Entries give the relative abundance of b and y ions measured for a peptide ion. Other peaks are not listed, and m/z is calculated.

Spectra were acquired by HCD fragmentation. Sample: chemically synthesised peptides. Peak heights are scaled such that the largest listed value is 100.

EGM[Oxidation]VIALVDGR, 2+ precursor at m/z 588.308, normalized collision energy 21
232.140	9	y2
334.107	16	b3
347.167	21	y3
433.175	17	b4
446.236	32	y4
495.276	8	y9^2
523.787	2	y10^2
546.259	17	b5
559.320	33	y5
617.296	8	b6
630.357	100	y6
730.380	6	b7
743.441	47	y7
829.449	4	b8
842.509	20	y8

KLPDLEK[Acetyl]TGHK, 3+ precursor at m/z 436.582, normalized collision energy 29
147.113	66	y1
221.624	3	y4^2
242.186	20	b2
284.172	8	y2
306.677	8	y5^2
341.193	14	y3
442.241	34	y4
454.266	15	b4
484.277	6	b8^2
485.254	8	y8^2
533.780	100	y9^2
567.350	6	b5
581.317	3	b10^2
590.322	15	y10^2
612.346	46	y5
741.389	24	y6
854.473	21	y7
969.500	20	y8

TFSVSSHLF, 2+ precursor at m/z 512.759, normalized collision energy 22
166.086	5	y1
249.123	42	b2
279.170	3	y2
336.155	7	b3
416.229	3	y3
430.219	2	b8^2
435.224	1	b4
462.235	4	y8^2
503.261	5	y4
590.293	18	y5
689.362	10	y6
746.347	1	b7
776.394	100	y7
859.431	2	b8
923.462	2	y8

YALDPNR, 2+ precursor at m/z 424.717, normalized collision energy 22
175.119	1	y1
235.108	66	b2
307.666	5	y5^2
348.192	6	b3
386.215	63	y3
463.219	9	b4
501.242	33	y4
614.326	100	y5
685.363	30	y6

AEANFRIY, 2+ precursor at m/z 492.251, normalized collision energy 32
182.081	7	y1
201.087	45	b2
272.124	4	b3
451.266	10	y3
598.335	22	y4
689.337	5	b6
712.378	28	y5
783.415	100	y6
912.457	6	y7